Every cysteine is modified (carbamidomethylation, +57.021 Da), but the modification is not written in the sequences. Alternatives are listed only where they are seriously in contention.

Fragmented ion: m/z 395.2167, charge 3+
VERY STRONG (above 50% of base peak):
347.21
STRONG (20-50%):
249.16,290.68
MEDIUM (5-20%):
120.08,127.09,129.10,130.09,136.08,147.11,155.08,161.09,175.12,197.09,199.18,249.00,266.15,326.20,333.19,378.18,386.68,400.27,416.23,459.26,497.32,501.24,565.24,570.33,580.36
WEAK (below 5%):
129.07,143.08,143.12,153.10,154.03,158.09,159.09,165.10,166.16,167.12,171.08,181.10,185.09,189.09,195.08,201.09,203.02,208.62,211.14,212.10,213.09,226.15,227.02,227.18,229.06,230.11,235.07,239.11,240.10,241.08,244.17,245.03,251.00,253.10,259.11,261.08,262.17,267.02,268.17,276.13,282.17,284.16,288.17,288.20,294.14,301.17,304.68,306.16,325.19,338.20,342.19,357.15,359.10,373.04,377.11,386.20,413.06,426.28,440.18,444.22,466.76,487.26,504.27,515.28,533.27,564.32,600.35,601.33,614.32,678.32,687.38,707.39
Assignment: GPPPQHPLQGR [probable, 90%]
Modifications: none
Formula: C52H82N18O14
Calculated mass: 1182.6258 Da
Error: +2.1 ppm
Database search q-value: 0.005
Organism: Homo sapiens
Precursor neutral mass: 1182.628 Da
Residues the ladder does not order: G1-P2, P4-Q5, P7-G10
Assignments:
127.09  a2
155.08  b2
158.09  y1-17
175.12  y1
466.76  y8(2+)
515.28  y9(2+)
570.33  y5
707.39  y6

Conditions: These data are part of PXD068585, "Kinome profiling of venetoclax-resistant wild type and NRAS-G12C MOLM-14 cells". In terms of species, the sample is from Homo sapiens. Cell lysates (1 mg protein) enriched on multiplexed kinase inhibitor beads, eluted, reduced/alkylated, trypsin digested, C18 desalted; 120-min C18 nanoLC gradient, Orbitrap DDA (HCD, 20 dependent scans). The sample: strain: MOLM-14; material: cells; genotype: NRAS G12C; extract: multiplexed kinase inhibitor bead enrichment. Proteins were cut into peptides with trypsin. MS/MS on Q Exactive HF, fragmentation by HCD.